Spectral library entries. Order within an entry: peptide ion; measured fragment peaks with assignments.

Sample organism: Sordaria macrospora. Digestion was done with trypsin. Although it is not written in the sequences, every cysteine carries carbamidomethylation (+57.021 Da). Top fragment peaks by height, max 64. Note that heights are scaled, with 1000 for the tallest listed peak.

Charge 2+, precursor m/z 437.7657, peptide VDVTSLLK
72.081, Intensität 1000 [immonium V];
86.097, Intensität 396 [immonium L/I];
215.102, Intensität 222 [b(2)];
660.427, Intensität 194 [y(6)];
187.107, Intensität 190 [a(2)];
561.361, Intensität 162 [y(5)];
775.451, Intensität 142 [y(7)];
136.076, Intensität 119;
169.097, Intensität 119;
201.123, Intensität 110 [internal-VT];
70.064, Intensität 107;
129.102, Intensität 80 [y(1)-H2O];
260.195, Intensität 75 [y(2)];
120.081, Intensität 72;
147.113, Intensität 70 [y(1)];
460.314, Intensität 69 [y(4)];
571.293, Intensität 62;
470.248, Intensität 55;
486.268, Intensität 51;
157.134, Intensität 51;
498.253, Intensität 47;
175.119, Intensität 47;
104.053, Intensität 43;
84.081, Intensität 41 [immonium K-NH3];
385.170, Intensität 37;
383.221, Intensität 37;
302.169, Intensität 36 [internal-TSL];
284.159, Intensität 35 [internal-TSL-H2O];
229.117, Intensität 35;
110.071, Intensität 34;
143.118, Intensität 32;
130.086, Intensität 28 [y(1)-NH3];
199.180, Intensität 23;
630.390, Intensität 19;
270.143, Intensität 17;
401.238, Intensität 17 [internal-VTSL];
173.129, Intensität 16 [internal-VT-CO];
367.161, Intensität 16;
373.283, Intensität 15 [y(3)];
102.055, Intensität 15;
502.293, Intensität 14;
185.127, Intensität 14;
74.060, Intensität 14 [immonium T];
126.485, Intensität 14;
300.154, Intensität 14;
185.164, Intensität 14;
415.256, Intensität 13 [internal-TSLL];
468.257, Intensität 13;
84.045, Intensität 12;
132.101, Intensität 11;
387.264, Intensität 10;
233.127, Intensität 10
Conf.: very high

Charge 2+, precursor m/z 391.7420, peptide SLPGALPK
173.128, Intensität 1000 [a(2)];
291.684, Intensität 617 [y(6)++];
582.360, Intensität 321 [y(6)];
244.165, Intensität 317 [y(2)];
70.066, Intensität 242 [immonium P];
226.118, Intensität 201 [internal-PGA];
339.202, Intensität 192 [internal-LPGA];
311.208, Intensität 152;
201.123, Intensität 152 [b(2)];
485.308, Intensität 152 [y(5)];
86.097, Intensität 140 [immonium L/I];
257.197, Intensität 92;
147.113, Intensität 61 [y(1)];
226.154, Intensität 55 [y(2)-H2O];
436.255, Intensität 46 [internal-PGALP];
87.056, Intensität 45;
84.081, Intensität 42 [immonium K-NH3];
155.082, Intensität 33 [internal-PG];
357.249, Intensität 25 [y(3)];
408.261, Intensität 24;
60.045, Intensität 18 [a(1)];
428.286, Intensität 16 [y(4)];
130.087, Intensität 12 [y(1)-NH3];
128.107, Intensität 12;
323.172, Intensität 11
Conf.: very high

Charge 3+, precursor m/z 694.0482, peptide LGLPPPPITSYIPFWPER
831.414, Intensität 1000 [y(6)];
587.293, Intensität 154 [y(4)];
853.443, Intensität 143;
734.361, Intensität 111 [y(5)];
401.214, Intensität 101 [y(3)];
966.528, Intensität 87;
672.373, Intensität 85;
1136.641, Intensität 76 [b(11)];
217.133, Intensität 73 [internal-PF-CO];
944.491, Intensität 65 [y(7)];
245.128, Intensität 60 [internal-PF];
835.430, Intensität 60;
802.417, Intensität 54;
502.302, Intensität 52 [internal-PPPPI];
384.186, Intensität 51 [y(3)-NH3];
175.119, Intensität 46 [y(1)];
825.447, Intensität 42;
654.360, Intensität 42;
690.380, Intensität 41;
284.196, Intensität 38 [b(3)];
1295.623, Intensität 33 [y(10)];
955.548, Intensität 33 [b(10)-H2O];
603.348, Intensität 30 [internal-PPPPIT];
938.527, Intensität 30;
159.090, Intensität 28 [immonium W];
478.303, Intensität 28 [b(5)];
973.562, Intensität 26 [b(10)];
431.206, Intensität 25 [internal-PFW];
850.946, Intensität 23;
416.712, Intensität 21;
1603.824, Intensität 21;
899.468, Intensität 20;
171.113, Intensität 20 [b(2)];
1250.704, Intensität 20;
381.249, Intensität 20 [b(4)];
585.337, Intensität 19;
405.249, Intensität 19 [internal-LPPP];
488.287, Intensität 18;
1108.576, Intensität 17;
239.175, Intensität 15;
575.348, Intensität 15 [b(6)];
1506.761, Intensität 14 [y(12) 13C];
336.707, Intensität 14;
785.475, Intensität 14;
773.432, Intensität 13;
814.382, Intensität 13 [y(6)-NH3];
183.149, Intensität 13 [internal-LP-CO];
1505.758, Intensität 12 [y(12)];
801.917, Intensität 12 [y(13)++];
211.144, Intensität 11 [internal-LP];
570.265, Intensität 11 [y(4)-NH3];
1107.544, Intensität 11 [y(8)]
Conf.: very high

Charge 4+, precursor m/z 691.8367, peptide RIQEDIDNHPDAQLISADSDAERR
1643.797, Intensität 1000 [y(15)];
984.472, Intensität 325 [b(8)];
870.428, Intensität 244 [b(7)];
1431.712, Intensität 220 [y(13)];
1121.531, Intensität 174 [b(9)];
733.360, Intensität 155 [y(6)];
687.831, Intensität 129 [p-NH3++++ 13C];
1093.532, Intensität 106 [a(9)];
642.320, Intensität 99 [b(5)];
531.301, Intensität 93 [y(4)];
1894.895, Intensität 93 [y(17)];
1546.739, Intensität 84 [y(14)];
1532.705, Intensität 83 [b(13)];
687.583, Intensität 64 [p-NH3++++];
1076.510, Intensität 57;
1119.538, Intensität 44 [y(10)];
2031.956, Intensität 43 [b(18)];
1780.857, Intensität 39 [y(16)];
1006.445, Intensität 37 [y(9)];
1232.616, Intensität 35 [y(11)];
713.364, Intensität 35;
989.430, Intensität 32 [y(9)-NH3];
1107.476, Intensität 29;
252.108, Intensität 28 [internal-NH];
708.673, Intensität 26;
1625.778, Intensität 26 [y(15)-H2O];
688.072, Intensität 26;
978.431, Intensität 20;
249.159, Intensität 20;
1104.515, Intensität 20 [b(9)-NH3];
2434.110, Intensität 19 [b(22)];
1103.513, Intensität 19 [b(9)-H2O];
667.297, Intensität 19;
1404.655, Intensität 18 [b(12)];
967.446, Intensität 18 [b(8)-NH3];
1628.760, Intensität 18 [b(14)-NH3];
680.847, Intensität 18 [y(12)++];
525.269, Intensität 18 [internal-PDAQL];
235.082, Intensität 17;
708.348, Intensität 17 [y(19)+++];
772.429, Intensität 17;
755.401, Intensität 15 [b(6)];
2234.027, Intensität 14 [b(20)];
911.448, Intensität 14;
683.323, Intensität 14;
331.219, Intensität 14 [y(2)];
213.086, Intensität 14 [internal-PD];
891.412, Intensität 13;
667.812, Intensität 12;
284.124, Intensität 12 [internal-PDA];
412.183, Intensität 12 [internal-PDAQ];
506.249, Intensität 12;
527.294, Intensität 12 [b(4)];
831.356, Intensität 12 [y(7)-NH3];
879.949, Intensität 11 [b(15)++];
1421.663, Intensität 11;
956.480, Intensität 11 [a(8)];
672.334, Intensität 10 [y(12)-NH3++];
224.113, Intensität 10 [internal-NH-CO];
864.410, Intensität 10;
625.299, Intensität 10 [b(5)-NH3]
Conf.: very high